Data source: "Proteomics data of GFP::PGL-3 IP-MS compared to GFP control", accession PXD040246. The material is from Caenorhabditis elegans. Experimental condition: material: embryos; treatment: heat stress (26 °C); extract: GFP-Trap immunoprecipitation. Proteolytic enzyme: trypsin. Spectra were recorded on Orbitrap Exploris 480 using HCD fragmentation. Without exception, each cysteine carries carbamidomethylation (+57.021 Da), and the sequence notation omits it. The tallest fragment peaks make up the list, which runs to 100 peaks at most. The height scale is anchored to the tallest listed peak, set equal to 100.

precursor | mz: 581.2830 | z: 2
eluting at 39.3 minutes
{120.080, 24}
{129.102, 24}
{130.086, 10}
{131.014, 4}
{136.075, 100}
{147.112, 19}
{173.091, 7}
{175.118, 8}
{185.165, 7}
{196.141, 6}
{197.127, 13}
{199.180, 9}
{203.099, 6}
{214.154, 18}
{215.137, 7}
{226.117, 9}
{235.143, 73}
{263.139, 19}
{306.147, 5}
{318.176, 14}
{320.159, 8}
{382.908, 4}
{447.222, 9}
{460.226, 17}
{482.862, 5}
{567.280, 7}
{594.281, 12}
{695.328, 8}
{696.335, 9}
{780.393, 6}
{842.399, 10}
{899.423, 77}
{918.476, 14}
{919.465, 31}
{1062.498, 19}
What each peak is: 147.112 [y_1], 318.176 [y_3], 447.222 [y_4], 594.281 [y_5], 695.328 [y_6], 842.399 [y_7], 899.423 [y_8], 1062.498 [y_9], 263.139 [b_2], 320.159 [b_3], 129.102 [y_1-H2O], 130.086 [y_1-NH3], 235.143 [a_2], 120.080 [imm(F)], 136.075 [imm(Y)]
Ranked matches:
#1 VYGFTFEGNK (confident)
Mods: none | Chemical formula: C55H76N12O16 | Monoisotopic mass: 1160.5502 Da | Bonds covered: 8 of 9 | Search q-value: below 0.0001 | Observed mass: 1160.551 Da | Order not fixed by the main ion series: G8-N9